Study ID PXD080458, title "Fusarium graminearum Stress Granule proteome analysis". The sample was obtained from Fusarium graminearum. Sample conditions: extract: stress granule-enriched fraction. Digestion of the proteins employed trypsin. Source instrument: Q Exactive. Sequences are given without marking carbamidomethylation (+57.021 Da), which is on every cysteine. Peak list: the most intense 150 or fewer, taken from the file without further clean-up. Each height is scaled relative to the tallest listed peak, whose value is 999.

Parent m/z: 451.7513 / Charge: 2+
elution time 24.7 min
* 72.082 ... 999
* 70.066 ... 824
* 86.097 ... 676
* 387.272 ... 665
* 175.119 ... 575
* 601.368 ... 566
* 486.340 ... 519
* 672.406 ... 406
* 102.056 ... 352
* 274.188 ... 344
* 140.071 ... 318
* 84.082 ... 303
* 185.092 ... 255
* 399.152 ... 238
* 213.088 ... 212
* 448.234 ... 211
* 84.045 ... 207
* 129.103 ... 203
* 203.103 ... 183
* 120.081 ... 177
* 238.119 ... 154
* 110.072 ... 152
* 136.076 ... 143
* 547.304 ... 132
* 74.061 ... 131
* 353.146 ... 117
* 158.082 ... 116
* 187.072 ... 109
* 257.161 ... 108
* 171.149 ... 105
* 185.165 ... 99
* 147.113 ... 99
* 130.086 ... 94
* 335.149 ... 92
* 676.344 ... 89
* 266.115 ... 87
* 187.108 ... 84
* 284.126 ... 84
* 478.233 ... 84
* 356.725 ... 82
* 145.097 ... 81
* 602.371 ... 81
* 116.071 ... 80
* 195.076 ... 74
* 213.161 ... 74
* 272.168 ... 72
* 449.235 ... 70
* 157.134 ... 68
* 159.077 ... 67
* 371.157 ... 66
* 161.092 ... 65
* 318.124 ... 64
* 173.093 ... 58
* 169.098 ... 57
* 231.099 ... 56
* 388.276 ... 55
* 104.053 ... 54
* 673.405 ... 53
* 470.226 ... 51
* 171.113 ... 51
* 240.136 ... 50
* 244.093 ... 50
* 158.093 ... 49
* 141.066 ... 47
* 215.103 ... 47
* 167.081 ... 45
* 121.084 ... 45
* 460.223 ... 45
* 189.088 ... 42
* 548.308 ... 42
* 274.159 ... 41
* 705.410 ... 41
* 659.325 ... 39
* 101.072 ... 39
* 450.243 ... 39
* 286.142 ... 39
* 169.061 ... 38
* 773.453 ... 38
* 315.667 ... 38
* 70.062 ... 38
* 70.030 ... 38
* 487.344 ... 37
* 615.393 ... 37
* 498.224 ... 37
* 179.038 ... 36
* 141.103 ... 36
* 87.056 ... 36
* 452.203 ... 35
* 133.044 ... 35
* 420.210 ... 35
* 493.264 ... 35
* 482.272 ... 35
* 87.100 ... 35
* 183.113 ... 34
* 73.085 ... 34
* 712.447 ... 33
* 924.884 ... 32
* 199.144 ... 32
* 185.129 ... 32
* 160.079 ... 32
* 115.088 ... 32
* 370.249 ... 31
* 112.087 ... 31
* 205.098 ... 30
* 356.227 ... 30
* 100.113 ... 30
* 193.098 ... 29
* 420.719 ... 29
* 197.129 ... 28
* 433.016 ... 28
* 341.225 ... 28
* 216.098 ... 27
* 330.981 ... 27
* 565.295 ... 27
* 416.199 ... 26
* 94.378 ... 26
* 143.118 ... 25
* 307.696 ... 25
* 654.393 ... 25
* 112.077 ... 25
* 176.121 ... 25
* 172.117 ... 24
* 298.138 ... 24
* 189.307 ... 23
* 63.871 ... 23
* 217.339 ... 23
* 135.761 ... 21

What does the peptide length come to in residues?
It contains 8 residues.

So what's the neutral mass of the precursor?
By the relation M = (m/z − 1.00728) × 2, M is 901.488 Da.

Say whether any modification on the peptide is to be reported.
Negative.

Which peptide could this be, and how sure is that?
  ETADVIVR	99%

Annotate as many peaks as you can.
- immonium V, 72.08
- immonium V isotope, 73.09
- immonium T, 74.06
- immonium E-H2O, 84.05
- immonium L/I, 86.10
- immonium L/I isotope, 87.10
- a1, 102.06
- immonium R-NH3, 112.09
- int(TA-CO), 145.10
- y1-NH3, 158.09
- int(AD-CO), 159.08
- int(TA), 173.09
- y1, 175.12
- y1 isotope, 176.12
- int(VI-CO), 185.17
- int(AD), 187.07
- int(DV-CO), 187.11
- a2, 203.10
- b2-H2O, 213.09
- int(VI), 213.16
- int(DV), 215.10
- b2, 231.10
- y2-NH3, 257.16
- y2, 274.19
- b3-H2O, 284.13
- int(ADV), 286.14
- y3-NH3, 370.25
- y3, 387.27
- y3 isotope, 388.28
- b4-H2O, 399.15
- y4, 486.34
- y4 isotope, 487.34
- b5-H2O, 498.22
- y5, 601.37
- y5 isotope, 602.37
- y6-H2O, 654.39
- y6, 672.41
- y6 isotope, 673.41
- y7, 773.45

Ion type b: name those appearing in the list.
b2.